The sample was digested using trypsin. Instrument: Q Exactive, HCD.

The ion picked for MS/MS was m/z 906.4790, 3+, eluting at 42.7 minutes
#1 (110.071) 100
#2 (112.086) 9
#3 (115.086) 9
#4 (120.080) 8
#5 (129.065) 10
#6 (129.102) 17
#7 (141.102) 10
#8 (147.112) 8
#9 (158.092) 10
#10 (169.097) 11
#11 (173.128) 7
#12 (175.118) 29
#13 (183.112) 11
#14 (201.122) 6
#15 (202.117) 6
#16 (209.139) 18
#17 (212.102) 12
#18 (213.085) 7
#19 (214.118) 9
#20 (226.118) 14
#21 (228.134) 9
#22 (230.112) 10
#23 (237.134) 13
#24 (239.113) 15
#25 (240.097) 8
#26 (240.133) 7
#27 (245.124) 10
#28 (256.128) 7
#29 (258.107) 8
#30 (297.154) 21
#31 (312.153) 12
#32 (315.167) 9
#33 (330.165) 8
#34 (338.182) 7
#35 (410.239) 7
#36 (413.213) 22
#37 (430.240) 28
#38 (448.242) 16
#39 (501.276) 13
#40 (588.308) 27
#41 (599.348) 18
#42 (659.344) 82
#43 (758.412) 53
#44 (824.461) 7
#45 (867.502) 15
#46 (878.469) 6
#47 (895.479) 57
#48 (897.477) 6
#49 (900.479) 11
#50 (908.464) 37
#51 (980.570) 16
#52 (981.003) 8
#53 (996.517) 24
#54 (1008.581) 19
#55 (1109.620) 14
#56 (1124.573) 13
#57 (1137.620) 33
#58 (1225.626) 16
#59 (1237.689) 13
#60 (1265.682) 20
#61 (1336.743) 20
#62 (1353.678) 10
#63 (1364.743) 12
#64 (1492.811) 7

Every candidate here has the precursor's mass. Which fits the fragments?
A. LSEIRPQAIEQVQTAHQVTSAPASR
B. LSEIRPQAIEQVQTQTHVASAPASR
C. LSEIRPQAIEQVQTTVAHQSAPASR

B. Matches (b and y ions) = 16 for A, 21 for B and 17 for C.

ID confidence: 99%
Marked peaks:
ion	m/z
imm H	110.071
imm R-NH3	112.086
int. AP-CO	141.102
y1-NH3	158.092
int. AP	169.097
a2	173.128
y1	175.118
b2-H2O	183.112
b2	201.122
int. QT-CO	202.117
int. HV-CO	209.139
int. QT-H2O	212.102
int. PQ	226.118
int. QV	228.134
int. QT	230.112
int. HV	237.134
int. TH	239.113
int. EQ-H2O	240.097
int. APA	240.133
y2-NH3	245.124
int. SAP	256.128
int. EQ	258.107
int. PQA	297.154
b3-H2O	312.153
b3	330.165
int. THV	338.182
int. PQAI	410.239
y4-NH3	413.213
y4	430.240
y9²⁺	448.242
y5	501.276
y6	588.308
b5	599.348
y7	659.344
y8	758.412
b7	824.461
b8-NH3	878.469
y9	895.479
prec-H2O³⁺	900.479
y10	996.517
b9	1008.581
y11	1124.573
b10	1137.620
y12	1225.626
a11	1237.689
b11	1265.682
y13	1353.678
b12	1364.743
b13	1492.811